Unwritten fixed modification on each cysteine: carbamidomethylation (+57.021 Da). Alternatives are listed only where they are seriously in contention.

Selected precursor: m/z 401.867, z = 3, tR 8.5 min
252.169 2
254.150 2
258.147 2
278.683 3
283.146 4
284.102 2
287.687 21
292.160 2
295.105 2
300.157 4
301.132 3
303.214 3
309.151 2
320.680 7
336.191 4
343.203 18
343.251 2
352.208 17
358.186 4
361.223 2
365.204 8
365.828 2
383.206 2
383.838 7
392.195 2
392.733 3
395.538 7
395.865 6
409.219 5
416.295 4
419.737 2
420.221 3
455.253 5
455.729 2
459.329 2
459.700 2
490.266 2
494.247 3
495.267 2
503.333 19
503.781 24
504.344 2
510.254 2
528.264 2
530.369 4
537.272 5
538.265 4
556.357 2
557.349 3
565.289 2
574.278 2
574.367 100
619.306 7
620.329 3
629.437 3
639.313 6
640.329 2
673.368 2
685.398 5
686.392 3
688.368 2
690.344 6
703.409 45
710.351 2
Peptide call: RAHEATEYAR (confidence 90%)
Formula: C50H78N18O17 | Theoretical neutral mass: 1202.5792 Da | Bonds covered: 5 of 9 | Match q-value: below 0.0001 | Observed mass: 1202.579 Da
Annotated peaks:
283.146,b5++
365.204,b3+
392.195,y3-NH3+
395.865,p-H2O+++
409.219,y3+
494.247,b4+
538.265,y4+
565.289,b5+
639.313,y5+
710.351,y6+

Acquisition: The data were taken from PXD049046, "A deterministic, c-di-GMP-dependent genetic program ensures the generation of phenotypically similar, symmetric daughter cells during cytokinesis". The sample was prepared from Myxococcus xanthus. Conditions of this sample: material: cells; treatment: biotin 100 µM and cephalexin 35 µg/ml; time: 4 h; medium: 1% CTT liquid medium; extract: streptavidin enrichment of biotinylated proteins, on-bead tryptic digest. Digestion of the proteins employed trypsin. Fragmentation was carried out by HCD, with Orbitrap Exploris 480 as the instrument.